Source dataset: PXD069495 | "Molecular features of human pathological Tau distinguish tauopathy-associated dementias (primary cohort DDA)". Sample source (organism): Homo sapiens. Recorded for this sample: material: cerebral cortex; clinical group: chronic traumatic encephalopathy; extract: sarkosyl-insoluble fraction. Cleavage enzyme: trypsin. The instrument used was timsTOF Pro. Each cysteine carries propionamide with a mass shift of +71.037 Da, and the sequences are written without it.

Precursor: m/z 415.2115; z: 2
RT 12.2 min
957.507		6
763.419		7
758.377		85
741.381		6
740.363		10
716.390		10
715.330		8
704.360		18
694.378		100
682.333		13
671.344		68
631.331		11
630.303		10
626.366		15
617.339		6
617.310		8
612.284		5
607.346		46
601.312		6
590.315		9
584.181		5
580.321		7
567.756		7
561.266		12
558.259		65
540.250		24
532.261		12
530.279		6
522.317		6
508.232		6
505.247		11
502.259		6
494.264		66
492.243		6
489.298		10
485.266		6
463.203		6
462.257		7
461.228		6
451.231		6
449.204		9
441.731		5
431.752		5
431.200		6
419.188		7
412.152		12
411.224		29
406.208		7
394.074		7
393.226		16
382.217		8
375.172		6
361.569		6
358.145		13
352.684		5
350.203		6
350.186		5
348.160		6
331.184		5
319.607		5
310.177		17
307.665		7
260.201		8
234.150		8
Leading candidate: ASLM(ox)TYK
Estimated confidence: almost certain
Theoretical neutral mass: 828.4051 Da; Share of listed intensity explained: 58%; Cleavages seen: 5 of 6; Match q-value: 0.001; Cleavage: one end was not made by the enzyme
Fragment annotation: 310.177 y2, 348.160 int. SLM(ox), 406.208 precursor-18(2+), 411.224 y3, 412.152 int. M(ox)TY, 449.204 int. SLM(ox)T, 494.264 y4-64, 540.250 y4-18, 558.259 y4, 607.346 y5-64, 671.344 y5, 694.378 y6-64, 740.363 y6-18, 758.377 y6